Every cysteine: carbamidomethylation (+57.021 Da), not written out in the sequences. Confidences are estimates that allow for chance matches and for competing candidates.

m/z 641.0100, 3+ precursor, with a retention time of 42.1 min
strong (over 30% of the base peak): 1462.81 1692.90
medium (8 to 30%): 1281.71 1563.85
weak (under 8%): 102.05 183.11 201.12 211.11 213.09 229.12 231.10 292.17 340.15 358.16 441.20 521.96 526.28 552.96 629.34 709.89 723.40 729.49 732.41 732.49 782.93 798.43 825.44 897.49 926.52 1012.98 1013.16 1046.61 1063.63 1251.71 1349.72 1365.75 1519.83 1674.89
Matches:
1. EVETPNSTPPRRVQTPL, fairly confident
Modified residues: none | Molecular formula: C82H137N25O28 | Theoretical neutral mass: 1920.0065 Da | Error: +0.9 ppm | Intensity explained: 59% | Bond coverage: 6 of 16 | From protein: Septin-9 (SEPTIN9, Q9UHD8) | Location: 35-51 | Measured neutral mass: 1920.008 Da | Residues whose order the peaks leave open: E1-V2, S7-T8, P9-L17
Ion assignments:
* 1063.63 = y9
* 1251.71 = y11
* 1365.75 = y12
* 1462.81 = y13
* 1563.85 = y14
* 521.96 = y14+++
* 229.12 = b2
* 358.16 = b3
* 1046.61 = y9-NH3
* 723.40 = y13-NH3++
* 211.11 = b2-H2O
* 340.15 = b3-H2O
* 441.20 = b4-H2O
* 102.05 = a1
* 201.12 = a2
* 213.09 = int ET-H2O
* 231.10 = int ET

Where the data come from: Sample conditions: organism: Homo sapiens infected with Mycobacterium bovis BCG; strain: THP-1; material: macrophage-like cells (PMA-differentiated); treatment: infection with BCG-GFP; extract: HLA class I-bound peptides (W6/32 immunoprecipitation); fraction: pooled odd HPLC fractions. The peptides went into the measurement without being digested by a protease. Mass spectrometer: Orbitrap Fusion Lumos.